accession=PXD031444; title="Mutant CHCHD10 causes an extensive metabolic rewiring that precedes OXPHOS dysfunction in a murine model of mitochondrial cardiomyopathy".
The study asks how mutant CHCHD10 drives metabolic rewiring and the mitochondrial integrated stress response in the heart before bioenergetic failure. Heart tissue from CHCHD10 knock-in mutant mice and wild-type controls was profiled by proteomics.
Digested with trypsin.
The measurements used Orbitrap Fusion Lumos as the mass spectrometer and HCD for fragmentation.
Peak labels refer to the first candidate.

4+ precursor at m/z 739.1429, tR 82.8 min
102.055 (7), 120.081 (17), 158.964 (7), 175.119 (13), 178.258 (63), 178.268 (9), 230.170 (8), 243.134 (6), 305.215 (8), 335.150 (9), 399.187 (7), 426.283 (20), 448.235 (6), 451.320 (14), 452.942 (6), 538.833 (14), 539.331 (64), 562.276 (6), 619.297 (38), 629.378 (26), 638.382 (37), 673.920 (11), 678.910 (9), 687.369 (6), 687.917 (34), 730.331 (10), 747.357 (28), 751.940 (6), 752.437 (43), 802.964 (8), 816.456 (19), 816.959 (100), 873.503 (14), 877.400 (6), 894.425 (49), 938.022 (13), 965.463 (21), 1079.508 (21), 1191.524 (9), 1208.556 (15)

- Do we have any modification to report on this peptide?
  Yes, specifically a TMTpro tag on the N-terminus, a TMTpro tag on K2 and carbamidomethylation on C19.

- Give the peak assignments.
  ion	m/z
immonium E	102.055
immonium F	120.081
y1	175.119
int EI	243.134
whole tag	305.215
y2	335.150
b2++	426.283
y3	448.235
b4++	539.331
y4	562.276
y5	619.297
b6-H2O++	629.378
b6++	638.382
b7-H2O++	678.910
b7++	687.917
y6-NH3	730.331
y6	747.357
b8++	752.437
b9++	816.959
b10++	873.503
y7-NH3	877.400
y7	894.425
b11++	938.022
y8	965.463
y9	1079.508
y10-NH3	1191.524
y10	1208.556

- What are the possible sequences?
  1) [+304.2071]-NK[+304.2071]PEPTVEEIENAFQGNLC[+57.0215]R | confident

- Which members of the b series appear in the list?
  b2, b4, b6, b7, b8, b9, b10 and b11.

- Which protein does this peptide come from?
  Xanthine dehydrogenase/oxidase (Xdh, Q00519), residues 132 to 151.

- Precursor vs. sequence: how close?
  By calculation the m/z is 739.1388, which means an error of +5.6 ppm.

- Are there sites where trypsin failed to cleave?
  Zero missed sites.